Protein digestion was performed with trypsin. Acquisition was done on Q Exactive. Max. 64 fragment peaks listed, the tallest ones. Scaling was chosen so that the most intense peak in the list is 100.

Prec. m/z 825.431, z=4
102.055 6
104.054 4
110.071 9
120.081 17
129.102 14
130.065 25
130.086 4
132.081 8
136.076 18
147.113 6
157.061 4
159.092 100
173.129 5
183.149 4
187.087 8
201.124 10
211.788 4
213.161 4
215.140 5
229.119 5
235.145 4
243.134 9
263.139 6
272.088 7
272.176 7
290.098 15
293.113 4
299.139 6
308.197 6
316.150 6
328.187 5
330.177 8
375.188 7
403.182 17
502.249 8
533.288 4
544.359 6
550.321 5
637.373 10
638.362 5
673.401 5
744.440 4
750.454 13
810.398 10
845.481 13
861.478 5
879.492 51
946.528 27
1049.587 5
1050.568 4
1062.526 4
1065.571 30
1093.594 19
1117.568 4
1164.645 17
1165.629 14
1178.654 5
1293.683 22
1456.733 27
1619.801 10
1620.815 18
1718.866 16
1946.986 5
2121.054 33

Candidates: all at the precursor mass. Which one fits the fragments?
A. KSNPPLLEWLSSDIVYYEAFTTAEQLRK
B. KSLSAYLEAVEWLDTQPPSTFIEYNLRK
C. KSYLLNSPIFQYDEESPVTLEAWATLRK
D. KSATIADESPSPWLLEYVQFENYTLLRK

A, peptide KSNPPLLEWLSSDIVYYEAFTTAEQLRK.

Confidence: secure, 99%
Peak assignments: Imm-W (159.092) | b8 (879.492) | y18 (2121.054) | b9 (1065.571) | y8 (946.528) | y12 (1456.733) | y11 (1293.683) | y9 (1093.594) | Imm-Y (136.076) | y13 M+1 (1620.815) | Imm-F (120.081) | y10 (1164.645) | internal LSSD (403.182) | y14 (1718.866) | internal SSD (290.098) | y1-H2O (129.102) | y7 (845.481) | b7 (750.454) | internal LS (201.124) | y13 (1619.801) | y13++ (810.398) | b6 (637.373) | internal LE (243.134) | b3 (330.177) | internal SSD-H2O (272.088) | y1 (147.113) | internal VY (263.139) | Imm-E (102.055) | internal PPL (308.197) | internal SDI (316.150) | y4 (544.359) | internal DIV (328.187) | b10 (1178.654) | internal LE-CO (215.140) | b8-H2O (861.478) | internal PPLLE (550.321) | internal LS-CO (173.129) | y16 (1946.986) | internal DI (229.119) | y5 (673.401) | y1-NH3 (130.086) | b9++ (533.288) | y6 (744.440) | internal YE (293.113) | internal VY-CO (235.145) | y19++ (1117.568) | internal IV (213.161)